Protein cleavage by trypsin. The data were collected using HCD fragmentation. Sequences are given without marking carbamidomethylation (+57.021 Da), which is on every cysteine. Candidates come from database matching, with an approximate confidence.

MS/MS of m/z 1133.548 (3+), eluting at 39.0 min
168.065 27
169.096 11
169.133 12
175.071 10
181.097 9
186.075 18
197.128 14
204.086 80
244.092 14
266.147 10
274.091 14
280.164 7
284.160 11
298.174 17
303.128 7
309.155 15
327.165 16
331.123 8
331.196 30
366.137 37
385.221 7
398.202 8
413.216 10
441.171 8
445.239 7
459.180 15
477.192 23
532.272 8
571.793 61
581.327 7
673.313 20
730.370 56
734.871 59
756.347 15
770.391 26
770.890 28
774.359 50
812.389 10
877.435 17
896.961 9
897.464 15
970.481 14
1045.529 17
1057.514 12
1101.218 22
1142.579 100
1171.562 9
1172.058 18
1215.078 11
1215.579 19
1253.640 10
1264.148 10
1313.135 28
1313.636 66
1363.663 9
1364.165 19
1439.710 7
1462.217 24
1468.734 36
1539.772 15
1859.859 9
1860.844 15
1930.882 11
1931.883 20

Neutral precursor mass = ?
The calculation (m/z − 1.00728) × 3 returns 3397.622 Da.

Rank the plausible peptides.
  SSSSQPVTPVSPVWS(+79.97)PGVAPTQPPAFPTSNPSK (prob. 98%)

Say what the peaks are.
169.10: int(AP) | 169.13: int(PV-CO) | 175.07: b2 | 197.13: int(PV) | 244.09: b3-H2O | 266.15: int(PPA) | 280.16: int(PVT-H2O) | 284.16: int(PVS) | 298.17: int(PVT) | 303.13: int(SSQ) | 309.16: int(PTQ-H2O) | 327.17: int(PTQ) | 331.12: b4-H2O | 331.20: y3 | 398.20: int(APTQ) | 413.22: int(PPAF) | 445.24: y4 | 459.18: b5-H2O | 477.19: b5 | 532.27: y5 | 571.79: y11++ | 581.33: int(PVTPVS) | 673.31: b7 | 730.37: y7 | 734.87: y14++ | 756.35: b8-H2O | 770.39: y15++ | 770.89: y15++ 13C | 774.36: b8 | 877.44: y8 | 896.96: y18++ | 897.46: y18++ 13C | 970.48: b10 | 1045.53: y10 | 1057.51: b11 | 1142.58: y11 | 1171.56: y22++ | 1172.06: y22++ 13C | 1215.08: y23++ | 1215.58: y23++ 13C | 1253.64: b13 | 1264.15: y25-H3PO4++ | 1313.14: y25++ | 1313.64: y25++ 13C | 1363.66: y26++ | 1364.17: y26++ 13C | 1439.71: b14 | 1468.73: y14 | 1539.77: y15 | 1859.86: b18 | 1930.88: b19 | 1931.88: b19 13C

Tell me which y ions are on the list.
y3, y4, y5, y7, y8, y10, y11, y14, y15, y18, y22, y23, y25 and y26.